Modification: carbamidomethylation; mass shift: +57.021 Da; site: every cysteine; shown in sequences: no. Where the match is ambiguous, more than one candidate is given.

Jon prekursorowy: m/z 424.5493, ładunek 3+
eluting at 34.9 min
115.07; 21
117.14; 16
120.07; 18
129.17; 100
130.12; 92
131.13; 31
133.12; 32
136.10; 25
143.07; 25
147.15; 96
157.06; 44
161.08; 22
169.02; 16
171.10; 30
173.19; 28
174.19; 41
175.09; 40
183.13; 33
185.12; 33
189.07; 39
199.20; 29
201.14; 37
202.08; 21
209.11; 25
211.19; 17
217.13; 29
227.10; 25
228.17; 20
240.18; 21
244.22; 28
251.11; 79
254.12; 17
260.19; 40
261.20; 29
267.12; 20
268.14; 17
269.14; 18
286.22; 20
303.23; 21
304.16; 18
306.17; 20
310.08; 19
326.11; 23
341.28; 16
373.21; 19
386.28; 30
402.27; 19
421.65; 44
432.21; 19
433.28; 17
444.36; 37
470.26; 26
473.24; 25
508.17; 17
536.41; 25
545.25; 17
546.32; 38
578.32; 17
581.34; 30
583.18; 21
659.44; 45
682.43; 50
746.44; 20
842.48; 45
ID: NSEVCTHALLK, 99%
Intensity explained: 28%
Cleavages seen: 7 of 10
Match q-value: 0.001
From protein: PSI-F (AB1Y20_001392, A0AB34KCF5)
Location: 131-141
Organism: Prymnesium parvum
Measured neutral mass: 1270.626 Da
Residues whose order the peaks leave open: N1-V4
Fragment annotation:
mz,ion
129.17,y1-H2O
147.15,y1
174.19,a2
185.12,b2-NH3
260.19,y2
303.23,a3
373.21,y3
421.65,y7^2+
444.36,y4
581.34,y5
682.43,y6
842.48,y7

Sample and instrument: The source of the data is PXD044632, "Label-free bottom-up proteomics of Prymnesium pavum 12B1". Species sampled: Prymnesium parvum. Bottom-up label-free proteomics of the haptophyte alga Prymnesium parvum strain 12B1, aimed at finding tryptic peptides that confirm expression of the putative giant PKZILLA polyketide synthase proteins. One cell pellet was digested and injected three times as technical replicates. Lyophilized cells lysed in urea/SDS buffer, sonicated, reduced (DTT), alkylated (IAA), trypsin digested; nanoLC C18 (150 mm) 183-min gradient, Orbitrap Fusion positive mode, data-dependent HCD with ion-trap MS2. Experimental condition: strain: 12B1; material: lyophilized cell pellet; extract: tryptic peptides (urea/SDS lysate). Proteins were proteolysed with trypsin. Tandem mass spectra were obtained on Orbitrap Fusion by means of HCD fragmentation. Fragment tolerance: 0.5 m/z.